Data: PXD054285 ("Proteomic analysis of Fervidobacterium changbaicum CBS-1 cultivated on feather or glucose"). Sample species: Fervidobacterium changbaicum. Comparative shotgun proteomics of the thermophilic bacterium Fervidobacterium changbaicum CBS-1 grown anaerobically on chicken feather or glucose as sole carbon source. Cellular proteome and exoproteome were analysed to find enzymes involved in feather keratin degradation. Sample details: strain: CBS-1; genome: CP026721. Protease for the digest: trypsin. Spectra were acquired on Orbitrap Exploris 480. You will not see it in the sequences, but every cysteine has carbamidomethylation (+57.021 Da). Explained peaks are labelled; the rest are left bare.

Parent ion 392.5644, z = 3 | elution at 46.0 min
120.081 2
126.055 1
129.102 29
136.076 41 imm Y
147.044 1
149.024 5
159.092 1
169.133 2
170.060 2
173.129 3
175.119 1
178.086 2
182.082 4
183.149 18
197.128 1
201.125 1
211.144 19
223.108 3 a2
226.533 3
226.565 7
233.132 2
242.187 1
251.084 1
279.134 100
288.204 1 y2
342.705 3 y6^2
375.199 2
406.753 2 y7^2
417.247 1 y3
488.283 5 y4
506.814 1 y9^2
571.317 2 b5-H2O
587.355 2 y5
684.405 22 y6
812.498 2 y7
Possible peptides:
1. YSLKPVAERL (99%)
Mods: none
Formula: C54H90N14O15
Theoretical neutral mass: 1174.6710 Da
Precursor mass error: +0.3 ppm
Explained intensity: 29%
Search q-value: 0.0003
Protein match: Phosphoglycerate kinase (pgk, A0ABX5QUW8)
Residues: 71-80
Termini: one end was not made by the enzyme
Order not shown by the fragments: S2-L3, R9-L10